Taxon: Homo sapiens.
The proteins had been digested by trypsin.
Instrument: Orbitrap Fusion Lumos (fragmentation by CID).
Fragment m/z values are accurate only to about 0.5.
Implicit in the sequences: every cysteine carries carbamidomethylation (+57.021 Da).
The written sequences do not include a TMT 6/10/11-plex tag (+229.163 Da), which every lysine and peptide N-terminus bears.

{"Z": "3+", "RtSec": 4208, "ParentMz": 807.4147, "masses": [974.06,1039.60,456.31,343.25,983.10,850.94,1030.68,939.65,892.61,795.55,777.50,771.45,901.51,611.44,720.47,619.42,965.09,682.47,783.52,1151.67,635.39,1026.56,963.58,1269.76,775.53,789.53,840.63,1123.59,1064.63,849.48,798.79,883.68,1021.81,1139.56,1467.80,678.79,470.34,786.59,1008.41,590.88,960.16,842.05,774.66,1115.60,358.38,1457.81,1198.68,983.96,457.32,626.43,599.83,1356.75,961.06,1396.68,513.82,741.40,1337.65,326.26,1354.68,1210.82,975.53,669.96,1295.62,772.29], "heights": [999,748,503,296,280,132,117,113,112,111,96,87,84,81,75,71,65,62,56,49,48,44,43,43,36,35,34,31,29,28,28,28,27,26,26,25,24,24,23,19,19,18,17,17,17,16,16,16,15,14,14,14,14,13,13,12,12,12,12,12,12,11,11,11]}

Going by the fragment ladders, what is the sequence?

The 3+ precursor ion, m/z 807.4147, has neutral mass 2419.222 Da.

The y ions, taken from the C-terminus, build up from water plus a proton (19.018):
y 343.25: +324.23 = residues not identified by this step
y 456.31: +113.06 = L/I
y 619.42: +163.11 = Y
y 720.47: +101.05 = T
y 849.48: +129.01 = E
y 963.58: +114.10 = N
y 1064.63: +101.05 = T
y 1151.67: +87.04 = S
y 1337.65: +185.98 = a gap that fits W, or A + D, or E + G, or S + V (order open)
Gap from the last y ion to MH+: 1082.58 = residues not identified by this step

b fragments, read from the N-terminus, starting with one proton (1.007):
b 611.44: +610.43 = residues not identified by this step
b 682.47: +71.03 = A
b 783.52: +101.05 = T
b 840.63: +57.11 = G
b 939.65: +99.02 = V
b 1026.56: +86.91 = S
b 1198.68: +172.12 = a gap that fits A + T, or D + G (order open)
b 1269.76: +71.08 = A
b 1356.75: +86.99 = S
b 1457.81: +101.06 = T

Across the two ladders, b 1026.56 to the complement of y 1337.65: 57.03 = G
Across the two ladders, b 1198.68 to the complement of y 1337.65: 115.09 = D

The steps fix <610.43>ATGVSGDASTNETYL<324.23>, where a mass stands for residues that they leave open. Any L could be I.

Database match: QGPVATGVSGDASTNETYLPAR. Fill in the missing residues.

(+229.16)-QGPV weighs 610.364, for the gap of 610.43.
PAR weighs 324.191, for the gap of 324.23.
Peptide mass: 2419.218 Da (calculated).

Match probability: 99%
Fragment ions: 974.06 b18-H2O++, 1039.60 b19++, 456.31 y4+, 343.25 y3+, 983.10 b18++, 850.94 b16++, 1030.68 b19-H2O++, 939.65 b8+, 892.61 b17-H2O++, 777.50 b15-H2O++, 901.51 b17++, 611.44 b4+, 720.47 y6+, 619.42 y5+, 682.47 b5+, 783.52 b6+, 1151.67 y10+, 635.39 b12++, 1026.56 b9+, 963.58 y8+, 1269.76 b12+, 840.63 b7+, 1123.59 b21++, 1064.63 y9+, 849.48 y7+, 470.34 b8++, 786.59 b15++, 1457.81 b14+, 1198.68 b11+, 457.32 y4+ iso1, 1356.75 b13+, 1337.65 y12+